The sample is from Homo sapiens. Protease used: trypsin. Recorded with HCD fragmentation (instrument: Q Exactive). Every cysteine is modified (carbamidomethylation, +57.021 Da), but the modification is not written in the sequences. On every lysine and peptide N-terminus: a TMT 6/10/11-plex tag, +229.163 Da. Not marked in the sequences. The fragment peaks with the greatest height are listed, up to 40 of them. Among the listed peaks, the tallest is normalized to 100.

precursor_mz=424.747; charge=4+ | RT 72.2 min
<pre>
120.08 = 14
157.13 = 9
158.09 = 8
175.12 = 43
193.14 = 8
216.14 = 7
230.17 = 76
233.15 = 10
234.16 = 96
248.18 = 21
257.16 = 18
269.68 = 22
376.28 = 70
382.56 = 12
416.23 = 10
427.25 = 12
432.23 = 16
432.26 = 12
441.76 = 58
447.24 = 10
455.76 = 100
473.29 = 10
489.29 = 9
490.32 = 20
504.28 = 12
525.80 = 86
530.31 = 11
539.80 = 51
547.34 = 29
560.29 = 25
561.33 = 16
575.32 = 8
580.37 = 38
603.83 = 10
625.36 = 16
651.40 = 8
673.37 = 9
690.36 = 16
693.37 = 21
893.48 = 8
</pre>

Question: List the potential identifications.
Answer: {"GGAARPNGPAAGNK": 0.99}

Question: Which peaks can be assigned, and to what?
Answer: 376.28 y1 | 490.32 y2 | 547.34 y3 | 427.25 b7++ | 455.76 b8++ | 504.28 b9++ | 539.80 b10++ | 575.32 b11++ | 603.83 b12++ | 473.29 y2-NH3 | 530.31 y3-NH3 | 625.36 b5-NH3 | 893.48 b8-NH3 | 447.24 b8-NH3++ | 230.17 whole tag